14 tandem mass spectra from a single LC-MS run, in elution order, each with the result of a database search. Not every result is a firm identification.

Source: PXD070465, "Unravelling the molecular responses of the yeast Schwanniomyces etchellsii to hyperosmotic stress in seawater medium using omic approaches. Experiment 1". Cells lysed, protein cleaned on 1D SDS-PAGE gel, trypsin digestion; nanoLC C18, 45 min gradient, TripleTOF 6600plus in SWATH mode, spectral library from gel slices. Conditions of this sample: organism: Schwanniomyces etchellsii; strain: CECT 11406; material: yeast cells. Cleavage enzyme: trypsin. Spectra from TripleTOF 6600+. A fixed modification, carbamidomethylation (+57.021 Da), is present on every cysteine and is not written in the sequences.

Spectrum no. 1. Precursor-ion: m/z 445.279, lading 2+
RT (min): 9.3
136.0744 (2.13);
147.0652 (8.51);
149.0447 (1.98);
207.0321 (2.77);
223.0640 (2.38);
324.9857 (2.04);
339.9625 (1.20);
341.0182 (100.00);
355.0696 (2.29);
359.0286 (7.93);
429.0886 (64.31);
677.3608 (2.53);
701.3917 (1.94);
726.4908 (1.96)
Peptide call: YGALKPLK
Probability: 0.60
Interpreted peaks:
- 136.07: immonium Y
- 726.49: y7

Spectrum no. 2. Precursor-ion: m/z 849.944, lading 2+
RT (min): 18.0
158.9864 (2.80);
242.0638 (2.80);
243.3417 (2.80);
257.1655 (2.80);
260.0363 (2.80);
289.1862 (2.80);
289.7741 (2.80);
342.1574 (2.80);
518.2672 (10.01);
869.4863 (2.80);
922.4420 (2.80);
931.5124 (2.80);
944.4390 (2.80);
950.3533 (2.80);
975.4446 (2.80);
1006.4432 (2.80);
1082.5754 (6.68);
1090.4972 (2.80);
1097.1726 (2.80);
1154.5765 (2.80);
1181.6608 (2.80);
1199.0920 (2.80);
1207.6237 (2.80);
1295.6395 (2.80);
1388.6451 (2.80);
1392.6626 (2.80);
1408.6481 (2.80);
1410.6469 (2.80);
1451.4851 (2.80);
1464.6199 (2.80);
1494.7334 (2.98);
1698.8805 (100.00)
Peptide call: GSRYQYTLIVNDAAK
Probability: 0.60
Interpreted peaks:
- 1698.88: parent
- 518.27: y5
- 1082.58: b9
- 289.19: y3

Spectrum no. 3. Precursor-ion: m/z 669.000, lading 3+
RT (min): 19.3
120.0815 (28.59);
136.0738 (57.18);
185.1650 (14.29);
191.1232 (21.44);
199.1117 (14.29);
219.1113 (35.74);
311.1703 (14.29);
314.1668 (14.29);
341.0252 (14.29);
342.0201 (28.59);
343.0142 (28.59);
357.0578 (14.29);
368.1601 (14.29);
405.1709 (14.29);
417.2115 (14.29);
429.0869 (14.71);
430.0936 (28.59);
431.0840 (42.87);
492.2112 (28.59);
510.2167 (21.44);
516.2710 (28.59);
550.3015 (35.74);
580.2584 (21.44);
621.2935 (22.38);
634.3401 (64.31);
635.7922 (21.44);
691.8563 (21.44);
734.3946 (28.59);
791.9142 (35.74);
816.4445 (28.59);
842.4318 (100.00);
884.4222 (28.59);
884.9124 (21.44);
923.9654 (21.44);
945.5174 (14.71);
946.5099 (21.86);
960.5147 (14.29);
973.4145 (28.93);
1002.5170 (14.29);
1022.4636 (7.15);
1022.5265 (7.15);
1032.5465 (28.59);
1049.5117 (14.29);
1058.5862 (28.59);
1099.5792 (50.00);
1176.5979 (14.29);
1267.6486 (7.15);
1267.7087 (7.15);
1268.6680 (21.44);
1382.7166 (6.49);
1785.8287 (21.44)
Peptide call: SAYTSIDPAPPMALDKEAK
Probability: 0.90
Bond coverage: 8 of 18 | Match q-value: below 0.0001
Interpreted peaks:
- 842.43: y16++
- 634.34: y12++
- 136.07: immonium Y
- 1099.58: y10
- 550.30: y10++
- 791.91: y15++
- 492.21: b5-H2O
- 510.22: b5
- 691.86: y13++
- 923.97: y17++
- 405.17: b4-H2O
- 1002.52: y9
- 1267.65: y12
- 1382.72: y13

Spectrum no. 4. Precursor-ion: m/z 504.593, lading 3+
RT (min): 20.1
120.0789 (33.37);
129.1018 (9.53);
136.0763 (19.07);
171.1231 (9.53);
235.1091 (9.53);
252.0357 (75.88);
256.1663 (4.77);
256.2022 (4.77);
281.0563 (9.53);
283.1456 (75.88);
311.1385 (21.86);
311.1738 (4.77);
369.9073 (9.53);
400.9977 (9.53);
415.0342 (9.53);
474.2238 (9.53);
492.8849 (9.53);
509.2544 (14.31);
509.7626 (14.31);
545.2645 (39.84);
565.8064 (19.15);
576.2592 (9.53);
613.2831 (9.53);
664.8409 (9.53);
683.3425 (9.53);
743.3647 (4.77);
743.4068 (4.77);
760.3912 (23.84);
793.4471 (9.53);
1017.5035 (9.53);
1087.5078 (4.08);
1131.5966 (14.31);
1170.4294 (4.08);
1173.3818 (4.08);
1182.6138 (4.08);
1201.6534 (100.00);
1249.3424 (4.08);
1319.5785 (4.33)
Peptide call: FYAIAWSKPSEGR
Probability: 0.90
Bond coverage: 5 of 12 | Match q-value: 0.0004
Interpreted peaks:
- 283.15: a2
- 545.26: y5
- 120.08: immonium F
- 760.39: y7
- 311.14: b2
- 565.81: y10++
- 136.08: immonium Y
- 509.25: y9++
- 1017.50: y9
- 256.17: int. AIA
- 743.36: y7-NH3

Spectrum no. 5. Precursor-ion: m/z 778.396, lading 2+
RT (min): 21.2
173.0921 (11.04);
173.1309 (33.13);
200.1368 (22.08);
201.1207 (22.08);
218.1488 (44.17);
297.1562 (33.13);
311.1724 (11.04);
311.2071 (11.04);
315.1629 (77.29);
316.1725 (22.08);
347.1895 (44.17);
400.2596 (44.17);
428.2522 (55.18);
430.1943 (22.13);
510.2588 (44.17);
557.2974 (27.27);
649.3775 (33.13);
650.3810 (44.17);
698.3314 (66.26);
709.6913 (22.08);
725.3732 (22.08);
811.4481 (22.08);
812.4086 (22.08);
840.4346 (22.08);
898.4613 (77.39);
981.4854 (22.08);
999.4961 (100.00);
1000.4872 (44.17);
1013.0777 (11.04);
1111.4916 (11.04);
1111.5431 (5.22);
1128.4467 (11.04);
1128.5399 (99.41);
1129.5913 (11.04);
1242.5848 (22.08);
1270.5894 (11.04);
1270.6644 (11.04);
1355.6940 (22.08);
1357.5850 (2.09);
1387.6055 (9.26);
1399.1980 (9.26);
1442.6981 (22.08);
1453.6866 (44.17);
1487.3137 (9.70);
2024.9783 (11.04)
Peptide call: ISNLETSLSTYEAK
Probability: 0.99
Bond coverage: 10 of 13 | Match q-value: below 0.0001
Interpreted peaks:
- 999.50: y9
- 1128.54: y10
- 898.46: y8
- 315.16: b3
- 698.33: y6
- 428.25: b4
- 218.15: y2
- 347.19: y3
- 510.26: y4
- 173.13: a2
- 297.16: b3-H2O
- 557.30: b5
- 200.14: y2-H2O
- 201.12: b2
- 840.43: b8-H2O
- 981.49: y9-H2O
- 1355.69: y12
- 1442.70: y13

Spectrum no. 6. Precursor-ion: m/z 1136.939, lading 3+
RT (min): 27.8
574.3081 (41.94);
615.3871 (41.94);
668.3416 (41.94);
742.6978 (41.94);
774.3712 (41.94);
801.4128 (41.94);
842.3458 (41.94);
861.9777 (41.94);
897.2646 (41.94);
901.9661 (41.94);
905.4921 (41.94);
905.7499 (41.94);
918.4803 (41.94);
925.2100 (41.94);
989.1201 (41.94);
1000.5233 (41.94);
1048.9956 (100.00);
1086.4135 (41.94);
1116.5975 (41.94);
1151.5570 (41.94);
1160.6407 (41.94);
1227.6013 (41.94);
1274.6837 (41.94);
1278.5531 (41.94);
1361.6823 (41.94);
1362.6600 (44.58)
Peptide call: ALKGGYTVHQVENPDIIIVSTGSEVNIAVEGAK
Probability: 0.60
Interpreted peaks:
- 574.31: y6
- 918.48: b17++
- 1116.60: y11
- 1274.68: y13
- 1361.68: y14

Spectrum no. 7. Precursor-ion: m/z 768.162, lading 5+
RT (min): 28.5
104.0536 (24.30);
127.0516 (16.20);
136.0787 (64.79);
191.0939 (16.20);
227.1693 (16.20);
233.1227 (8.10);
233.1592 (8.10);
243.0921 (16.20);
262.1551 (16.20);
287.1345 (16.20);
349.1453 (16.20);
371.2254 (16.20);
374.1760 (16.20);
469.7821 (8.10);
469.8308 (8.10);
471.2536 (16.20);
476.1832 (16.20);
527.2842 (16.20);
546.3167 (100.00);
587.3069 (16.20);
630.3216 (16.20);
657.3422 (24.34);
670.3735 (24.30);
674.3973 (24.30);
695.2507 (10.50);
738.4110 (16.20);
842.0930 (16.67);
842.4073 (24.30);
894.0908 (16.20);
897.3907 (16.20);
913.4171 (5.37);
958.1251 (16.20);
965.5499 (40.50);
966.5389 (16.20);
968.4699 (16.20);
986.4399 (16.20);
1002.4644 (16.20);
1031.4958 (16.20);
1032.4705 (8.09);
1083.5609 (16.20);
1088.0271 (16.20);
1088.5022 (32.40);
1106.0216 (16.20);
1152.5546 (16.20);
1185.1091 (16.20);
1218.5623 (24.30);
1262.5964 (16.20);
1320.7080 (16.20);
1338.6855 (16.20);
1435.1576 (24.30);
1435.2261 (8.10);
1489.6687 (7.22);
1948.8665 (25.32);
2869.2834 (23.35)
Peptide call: MDWDLLGKEHRWEDHLIGYQSSGDYMQGTQLK
Probability: 0.60
Interpreted peaks:
- 546.32: y5
- 1088.50: b9
- 1948.87: b15
- 657.34: y6-NH3
- 104.05: immonium M
- 1435.16: b24++
- 2869.28: b24
- 287.13: int. QGT
- 371.23: y3-NH3
- 897.39: b14-H2O++
- 968.47: y8
- 1031.50: b16++
- 1088.03: b17++

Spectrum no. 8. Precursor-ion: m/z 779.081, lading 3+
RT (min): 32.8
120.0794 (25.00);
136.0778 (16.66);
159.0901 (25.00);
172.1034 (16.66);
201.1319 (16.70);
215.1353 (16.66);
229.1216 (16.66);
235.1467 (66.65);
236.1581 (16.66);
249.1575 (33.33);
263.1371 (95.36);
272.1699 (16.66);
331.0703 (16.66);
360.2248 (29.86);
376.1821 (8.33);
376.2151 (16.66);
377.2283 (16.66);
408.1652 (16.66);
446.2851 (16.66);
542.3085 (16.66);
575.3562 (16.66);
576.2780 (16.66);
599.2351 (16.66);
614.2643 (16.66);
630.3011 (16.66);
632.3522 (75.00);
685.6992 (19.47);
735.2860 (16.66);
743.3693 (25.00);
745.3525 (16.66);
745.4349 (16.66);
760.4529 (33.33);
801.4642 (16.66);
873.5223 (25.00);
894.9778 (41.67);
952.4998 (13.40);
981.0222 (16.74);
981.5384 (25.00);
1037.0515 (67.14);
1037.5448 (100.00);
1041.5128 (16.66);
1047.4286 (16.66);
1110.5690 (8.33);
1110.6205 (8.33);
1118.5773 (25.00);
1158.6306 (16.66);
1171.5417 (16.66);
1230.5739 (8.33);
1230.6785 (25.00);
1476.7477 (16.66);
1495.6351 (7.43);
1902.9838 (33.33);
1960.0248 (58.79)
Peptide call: VYLGNGTSLEAEEVLWTIGRK
Probability: 0.90
Bond coverage: 8 of 20 | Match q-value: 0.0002
Interpreted peaks:
- 1037.54: y19++ isotope
- 263.14: b2
- 1037.05: y19++
- 235.15: a2
- 1960.02: y18
- 894.98: y16++
- 760.45: y6
- 1902.98: y17
- 159.09: immonium W
- 873.52: y7
- 1118.58: y20++
- 1230.68: y10
- 136.08: immonium Y
- 542.31: y9-H2O++

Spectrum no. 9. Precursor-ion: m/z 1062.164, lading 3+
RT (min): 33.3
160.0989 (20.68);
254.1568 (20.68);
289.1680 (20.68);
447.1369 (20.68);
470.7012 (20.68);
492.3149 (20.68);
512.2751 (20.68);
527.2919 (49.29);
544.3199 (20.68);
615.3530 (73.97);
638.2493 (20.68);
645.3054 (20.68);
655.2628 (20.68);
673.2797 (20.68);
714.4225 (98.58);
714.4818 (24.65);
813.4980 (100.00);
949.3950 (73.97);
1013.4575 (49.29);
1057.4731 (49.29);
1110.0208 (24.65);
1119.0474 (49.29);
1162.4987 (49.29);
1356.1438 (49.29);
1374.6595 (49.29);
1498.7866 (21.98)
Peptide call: ISSGEESCVPFDKDDEDSLNFVVAAANLR
Probability: 0.60
Interpreted peaks:
- 813.50: y8
- 714.42: y7
- 615.35: y6
- 949.40: b9
- 527.29: y5-NH3
- 1356.14: y24++
- 1110.02: y20-NH3++
- 447.14: int. DEDS
- 544.32: y5

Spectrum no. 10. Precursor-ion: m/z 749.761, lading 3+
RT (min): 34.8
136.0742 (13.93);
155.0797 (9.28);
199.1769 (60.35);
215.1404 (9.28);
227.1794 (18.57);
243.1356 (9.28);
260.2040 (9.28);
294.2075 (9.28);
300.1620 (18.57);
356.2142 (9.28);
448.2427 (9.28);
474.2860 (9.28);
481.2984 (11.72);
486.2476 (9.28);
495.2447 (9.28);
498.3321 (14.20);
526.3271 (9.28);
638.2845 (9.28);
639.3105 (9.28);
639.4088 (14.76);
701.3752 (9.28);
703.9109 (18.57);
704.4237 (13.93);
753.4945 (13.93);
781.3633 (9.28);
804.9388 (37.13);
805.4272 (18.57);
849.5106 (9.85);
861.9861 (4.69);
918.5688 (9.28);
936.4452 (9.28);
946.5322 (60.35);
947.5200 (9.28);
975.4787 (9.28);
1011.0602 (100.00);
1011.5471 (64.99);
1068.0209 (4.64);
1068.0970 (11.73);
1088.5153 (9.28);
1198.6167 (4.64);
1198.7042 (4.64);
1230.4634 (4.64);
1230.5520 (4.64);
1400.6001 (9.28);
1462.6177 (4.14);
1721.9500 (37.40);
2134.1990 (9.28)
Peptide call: LLEGLLSDTSNRVYLVSVLR
Probability: 0.90
Bond coverage: 7 of 19 | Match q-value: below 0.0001
Interpreted peaks:
- 1011.06: y18++
- 1011.55: b10-H2O
- 199.18: a2
- 946.53: y17++
- 1721.95: y15
- 804.94: y14++
- 227.18: b2
- 703.91: y12++
- 639.41: b6
- 498.33: a5
- 136.07: immonium Y
- 849.51: y7
- 215.14: int. LE-CO
- 243.14: int. LE
- 356.21: b3
- 526.33: b5
- 2134.20: y19

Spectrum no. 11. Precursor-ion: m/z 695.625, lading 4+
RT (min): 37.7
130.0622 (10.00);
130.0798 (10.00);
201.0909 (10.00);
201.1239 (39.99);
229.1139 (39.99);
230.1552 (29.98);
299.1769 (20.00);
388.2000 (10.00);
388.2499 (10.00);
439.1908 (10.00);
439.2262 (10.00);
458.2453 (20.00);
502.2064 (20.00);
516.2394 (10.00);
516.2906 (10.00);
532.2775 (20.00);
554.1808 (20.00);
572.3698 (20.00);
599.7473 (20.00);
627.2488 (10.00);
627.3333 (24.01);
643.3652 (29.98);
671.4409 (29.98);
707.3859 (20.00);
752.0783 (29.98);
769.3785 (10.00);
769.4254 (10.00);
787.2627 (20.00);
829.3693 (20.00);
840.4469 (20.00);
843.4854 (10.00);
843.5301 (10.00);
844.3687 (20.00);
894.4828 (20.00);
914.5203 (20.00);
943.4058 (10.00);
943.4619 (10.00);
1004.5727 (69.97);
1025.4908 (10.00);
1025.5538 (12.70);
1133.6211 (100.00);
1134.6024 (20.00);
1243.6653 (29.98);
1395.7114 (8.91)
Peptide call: VEANLVRNELDLAVEEAASLKGWPR
Probability: 0.90
Bond coverage: 9 of 24 | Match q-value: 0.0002
Interpreted peaks:
- 201.12: a2
- 229.11: b2
- 643.37: y5
- 1243.67: y11
- 627.33: b11++
- 458.25: y3
- 707.39: y13++
- 914.52: y8
- 1025.55: b9
- 843.49: y7
- 1395.71: y13-H2O

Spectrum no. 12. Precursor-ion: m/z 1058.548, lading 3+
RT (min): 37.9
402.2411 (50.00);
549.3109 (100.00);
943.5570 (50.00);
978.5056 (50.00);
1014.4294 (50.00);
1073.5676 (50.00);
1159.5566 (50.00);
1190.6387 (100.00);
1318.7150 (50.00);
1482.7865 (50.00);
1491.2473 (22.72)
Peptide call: RPIEPFGSSTSPIIDEEQVINDTVFNLR
Probability: 0.90
Bond coverage: 7 of 27 | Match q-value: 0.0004
Interpreted peaks:
- 549.31: y4
- 1190.64: y10
- 402.24: y3
- 978.51: y8
- 1073.57: y9-H2O
- 1159.56: b11
- 1318.72: y11
- 1482.79: b14
- 1491.25: b27-H2O++

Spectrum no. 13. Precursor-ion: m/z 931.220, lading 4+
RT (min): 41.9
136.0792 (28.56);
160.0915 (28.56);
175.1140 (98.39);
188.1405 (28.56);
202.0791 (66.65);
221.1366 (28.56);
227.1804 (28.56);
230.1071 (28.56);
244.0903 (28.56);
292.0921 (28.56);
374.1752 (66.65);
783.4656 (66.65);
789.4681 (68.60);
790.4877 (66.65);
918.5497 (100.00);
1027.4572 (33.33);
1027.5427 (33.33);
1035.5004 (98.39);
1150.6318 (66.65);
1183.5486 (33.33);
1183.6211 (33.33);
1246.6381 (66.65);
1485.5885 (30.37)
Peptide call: KKDNALIVDDAENDDNSVITLSSNTMELLQLFR
Probability: 0.60
Interpreted peaks:
- 918.55: y7
- 1035.50: b19++
- 374.18: int. MEL
- 783.47: b7
- 1150.63: y9
- 1246.64: y10-H2O
- 1183.62: b11

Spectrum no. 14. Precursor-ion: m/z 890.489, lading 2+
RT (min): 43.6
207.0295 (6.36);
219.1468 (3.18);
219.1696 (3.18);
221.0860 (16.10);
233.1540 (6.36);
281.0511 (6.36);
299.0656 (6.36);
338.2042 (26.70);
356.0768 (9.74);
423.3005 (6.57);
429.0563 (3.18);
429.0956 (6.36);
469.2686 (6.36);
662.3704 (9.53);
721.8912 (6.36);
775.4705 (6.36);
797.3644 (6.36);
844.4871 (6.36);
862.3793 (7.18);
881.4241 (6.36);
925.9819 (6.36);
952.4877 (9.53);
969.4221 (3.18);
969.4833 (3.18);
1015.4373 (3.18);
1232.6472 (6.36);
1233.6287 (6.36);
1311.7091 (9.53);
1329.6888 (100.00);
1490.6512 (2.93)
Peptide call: (pyro)-QIILPDDLNIESVLSK
Probability: 0.90
Bond coverage: 5 of 15 | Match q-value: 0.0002
Interpreted peaks:
- 1329.69: y12
- 338.20: b3
- 662.37: y6
- 721.89: y13++
- 775.47: y7
- 1232.65: y11